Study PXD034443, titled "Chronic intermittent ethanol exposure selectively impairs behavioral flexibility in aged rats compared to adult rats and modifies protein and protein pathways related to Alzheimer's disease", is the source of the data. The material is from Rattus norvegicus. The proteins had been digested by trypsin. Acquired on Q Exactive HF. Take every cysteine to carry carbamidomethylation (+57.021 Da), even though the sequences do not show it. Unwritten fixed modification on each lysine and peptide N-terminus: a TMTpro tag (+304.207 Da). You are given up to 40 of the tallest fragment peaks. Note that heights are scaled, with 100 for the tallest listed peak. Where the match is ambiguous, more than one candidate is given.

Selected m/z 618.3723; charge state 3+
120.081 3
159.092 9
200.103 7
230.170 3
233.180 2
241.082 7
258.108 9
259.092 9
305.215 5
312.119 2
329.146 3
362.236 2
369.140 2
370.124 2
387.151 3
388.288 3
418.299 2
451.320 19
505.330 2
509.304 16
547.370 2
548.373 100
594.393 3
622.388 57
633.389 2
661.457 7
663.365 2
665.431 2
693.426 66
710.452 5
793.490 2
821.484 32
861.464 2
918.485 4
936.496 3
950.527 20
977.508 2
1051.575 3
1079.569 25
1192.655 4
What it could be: {"GFLAQEELLPK": "firm, 99%"}
Formula: C74[13C]14H143N15[15N]4O23; Precursor error: -0.2 ppm; Bond coverage: 10 of 10; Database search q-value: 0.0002; Source protein: Merlin (Nf2, Q63648); Residues: 157-167; Protein's organism: Rattus norvegicus; Measured neutral mass: 1852.095 Da; Order not fixed by the main ion series: none
Ion assignments:
120.081: F immonium
200.103: internal AQ
241.082: internal EE-H2O
258.108: internal QE
259.092: internal EE
305.215: cleaved tag
329.146: internal AQE
362.236: b1
369.140: internal QEE-H2O
387.151: internal QEE
451.320: y1
509.304: b2
548.373: y2
594.393: a3
622.388: b3
661.457: y3
665.431: a4
693.426: b4
793.490: a5
821.484: b5
950.527: b6
1051.575: a7
1079.569: b7
1192.655: b8